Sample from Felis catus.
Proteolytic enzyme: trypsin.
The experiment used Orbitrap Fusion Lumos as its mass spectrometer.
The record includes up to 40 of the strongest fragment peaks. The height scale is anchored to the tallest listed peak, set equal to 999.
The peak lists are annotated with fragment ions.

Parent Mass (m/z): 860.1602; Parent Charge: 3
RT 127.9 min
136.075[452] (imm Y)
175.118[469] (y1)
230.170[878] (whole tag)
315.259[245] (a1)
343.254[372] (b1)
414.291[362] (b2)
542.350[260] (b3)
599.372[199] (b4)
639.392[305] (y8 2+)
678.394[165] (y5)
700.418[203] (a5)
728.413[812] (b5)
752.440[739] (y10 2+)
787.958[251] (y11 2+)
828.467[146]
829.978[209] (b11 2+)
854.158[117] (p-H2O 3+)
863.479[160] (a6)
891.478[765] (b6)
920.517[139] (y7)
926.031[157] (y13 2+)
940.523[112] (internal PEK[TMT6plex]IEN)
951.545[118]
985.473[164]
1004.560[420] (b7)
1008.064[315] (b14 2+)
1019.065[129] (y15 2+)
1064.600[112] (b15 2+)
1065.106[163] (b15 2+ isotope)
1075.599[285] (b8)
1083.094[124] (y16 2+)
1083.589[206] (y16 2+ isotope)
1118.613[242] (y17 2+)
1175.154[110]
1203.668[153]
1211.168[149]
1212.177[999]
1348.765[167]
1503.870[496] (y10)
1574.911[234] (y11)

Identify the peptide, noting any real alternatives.
[TMT6plex]-LAQGEYIAPEK[TMT6plex]IENIYIR (0.99)